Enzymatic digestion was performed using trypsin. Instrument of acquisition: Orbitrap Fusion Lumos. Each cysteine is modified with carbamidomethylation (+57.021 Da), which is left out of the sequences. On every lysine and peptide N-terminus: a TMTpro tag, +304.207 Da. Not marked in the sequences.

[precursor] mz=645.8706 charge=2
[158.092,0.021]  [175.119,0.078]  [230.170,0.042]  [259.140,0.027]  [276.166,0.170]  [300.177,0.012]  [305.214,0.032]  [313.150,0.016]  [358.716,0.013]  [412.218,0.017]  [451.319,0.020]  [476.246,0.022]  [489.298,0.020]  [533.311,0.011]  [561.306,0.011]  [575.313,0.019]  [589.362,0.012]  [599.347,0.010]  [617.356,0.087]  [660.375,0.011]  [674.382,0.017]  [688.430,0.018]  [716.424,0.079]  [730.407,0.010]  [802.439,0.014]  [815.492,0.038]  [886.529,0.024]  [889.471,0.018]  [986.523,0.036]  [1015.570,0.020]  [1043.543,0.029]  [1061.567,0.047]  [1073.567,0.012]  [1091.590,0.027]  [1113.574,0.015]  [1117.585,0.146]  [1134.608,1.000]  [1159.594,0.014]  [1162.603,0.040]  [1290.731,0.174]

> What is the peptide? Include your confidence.
PSQVVAETR
Estimated confidence: confident, 99%

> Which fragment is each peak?
158.092: y1-NH3 | 175.119: y1 | 259.140: y2-NH3 | 276.166: y2 | 305.214: tag ion | 476.246: y4 | 489.298: b2 | 575.313: y5 | 589.362: a3 | 599.347: b3-H2O | 617.356: b3 | 674.382: y6 | 688.430: a4 | 716.424: b4 | 802.439: y7 | 815.492: b5 | 886.529: b6 | 889.471: y8 | 1015.570: b7 | 1290.731: prec